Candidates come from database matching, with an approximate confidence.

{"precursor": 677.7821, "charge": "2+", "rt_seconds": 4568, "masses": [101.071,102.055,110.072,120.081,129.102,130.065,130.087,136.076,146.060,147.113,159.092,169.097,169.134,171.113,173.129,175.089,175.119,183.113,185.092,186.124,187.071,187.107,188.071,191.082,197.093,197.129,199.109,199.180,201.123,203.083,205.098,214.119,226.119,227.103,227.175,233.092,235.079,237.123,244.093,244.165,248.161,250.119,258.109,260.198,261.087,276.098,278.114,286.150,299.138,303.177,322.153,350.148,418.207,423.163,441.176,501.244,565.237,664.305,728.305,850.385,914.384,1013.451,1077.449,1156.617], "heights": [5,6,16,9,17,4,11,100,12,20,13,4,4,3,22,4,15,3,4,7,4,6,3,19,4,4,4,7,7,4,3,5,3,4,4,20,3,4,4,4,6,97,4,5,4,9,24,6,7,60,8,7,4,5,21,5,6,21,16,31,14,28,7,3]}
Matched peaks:
- Q immonium, 101.07
- Y immonium, 136.08
- W immonium, 159.09
- y1, 175.12
- int DQ, 244.09
- a2, 250.12
- b2-NH3, 261.09
- b2, 278.11
- y2-NH3, 286.15
- y2, 303.18
- int YW-CO, 322.15
- int YW, 350.15
- y3, 418.21
- b3-H2O, 423.16
- b3, 441.18
- y4-CH4SO, 501.24
- y4, 565.24
- y5-CH4SO, 664.31
- y5, 728.31
- y6-CH4SO, 850.39
- y6, 914.38
- y7-CH4SO, 1013.45
- y7, 1077.45
First choice: NYYWYM[+15.9949]DQR
Confidence in the match: 0.99
Modifications: oxidation on M6; Theoretical neutral mass: 1353.5448 Da; Cleavages seen: 7 of 8; Neutral mass: 1353.550 Da; Stretches of unproven order: N1-Y2

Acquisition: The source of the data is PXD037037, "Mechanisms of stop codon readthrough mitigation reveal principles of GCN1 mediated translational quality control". Organisms in this study: Caenorhabditis elegans and Homo sapiens. Digestion enzyme: trypsin. Instrument and fragmentation method: Q Exactive HF, HCD.